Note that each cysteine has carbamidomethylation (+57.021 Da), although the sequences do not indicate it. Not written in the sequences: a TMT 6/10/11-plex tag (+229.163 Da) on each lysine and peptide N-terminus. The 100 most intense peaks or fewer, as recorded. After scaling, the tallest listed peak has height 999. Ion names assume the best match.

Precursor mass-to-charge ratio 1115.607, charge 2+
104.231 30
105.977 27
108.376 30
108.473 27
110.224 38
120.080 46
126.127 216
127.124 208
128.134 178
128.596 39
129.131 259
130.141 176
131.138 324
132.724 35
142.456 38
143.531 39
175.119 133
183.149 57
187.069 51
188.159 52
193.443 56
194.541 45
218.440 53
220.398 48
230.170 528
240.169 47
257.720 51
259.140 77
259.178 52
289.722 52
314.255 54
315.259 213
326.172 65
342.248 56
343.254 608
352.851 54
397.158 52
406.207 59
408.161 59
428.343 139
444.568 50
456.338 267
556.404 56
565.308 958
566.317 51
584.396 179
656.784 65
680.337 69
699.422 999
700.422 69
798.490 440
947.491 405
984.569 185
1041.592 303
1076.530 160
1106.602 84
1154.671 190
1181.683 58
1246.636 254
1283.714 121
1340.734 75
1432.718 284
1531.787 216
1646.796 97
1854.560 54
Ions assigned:
120.080	Imm-F
126.127	tag reporter
127.124	tag reporter
128.134	tag reporter
129.131	tag reporter
130.141	tag reporter
131.138	tag reporter
175.119	y1
187.069	internal-EG
230.170	whole tag
259.140	y2-NH3
315.259	a1
326.172	internal-PID
343.254	b1
406.207	y3-NH3
428.343	a2
456.338	b2
556.404	a3
565.308	y5
566.317	y5 M+1
584.396	b3
680.337	y6
699.422	b4
700.422	b4 M+1
798.490	b5
947.491	y9
984.569	b6
1041.592	b7
1076.530	y10
1106.602	prec-H2O²⁺
1154.671	b8
1246.636	y12
1283.714	b9
1340.734	b10
1432.718	y13
1531.787	y14
Potential peptides: {"LIQDVWGIEGPIDAAFTR": "99%"}
Monoisotopic mass: 2229.1997 Da
Share of listed intensity explained: 86%
Bond coverage: 13 of 17
Protein's organism: Felis catus
Precursor neutral mass: 2229.199 Da
Residues the ladder does not order: P11-I12, A14-T17

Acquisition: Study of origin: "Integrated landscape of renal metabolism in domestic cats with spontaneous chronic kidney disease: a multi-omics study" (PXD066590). The analysed material came from Felis catus. Conditions of this sample: material: kidney cortex. Cleavage enzyme: trypsin. Instrument | Orbitrap Fusion Lumos.